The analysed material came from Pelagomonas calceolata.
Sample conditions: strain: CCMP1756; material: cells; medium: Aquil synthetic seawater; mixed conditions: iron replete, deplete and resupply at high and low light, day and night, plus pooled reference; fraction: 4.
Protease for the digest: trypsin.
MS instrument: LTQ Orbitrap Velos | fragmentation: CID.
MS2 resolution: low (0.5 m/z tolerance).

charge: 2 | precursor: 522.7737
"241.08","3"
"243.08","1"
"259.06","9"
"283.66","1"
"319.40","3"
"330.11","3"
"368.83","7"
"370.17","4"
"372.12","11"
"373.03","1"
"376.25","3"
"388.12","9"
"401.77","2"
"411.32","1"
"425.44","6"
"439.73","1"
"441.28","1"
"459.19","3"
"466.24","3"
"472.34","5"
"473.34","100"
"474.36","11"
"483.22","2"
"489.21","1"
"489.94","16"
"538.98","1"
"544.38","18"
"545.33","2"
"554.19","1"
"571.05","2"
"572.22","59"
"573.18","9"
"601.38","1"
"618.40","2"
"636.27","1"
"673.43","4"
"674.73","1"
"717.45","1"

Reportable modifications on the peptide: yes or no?
Yes. Modification(s): acetylation on the N-terminus and a TMT 6/10/11-plex tag on K7.

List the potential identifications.
1. (+42.01)-AEEEAPK(+229.16) (99%)

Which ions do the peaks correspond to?
  372.12 b(3)
  373.03 b(3) 13C
  376.25 y(1)
  466.24 y(6)(2+)
  473.34 y(2)
  474.36 y(2) 13C
  483.22 b(4)-18
  544.38 y(3)
  545.33 y(3) 13C
  572.22 b(5)
  573.18 b(5) 13C
  673.43 y(4)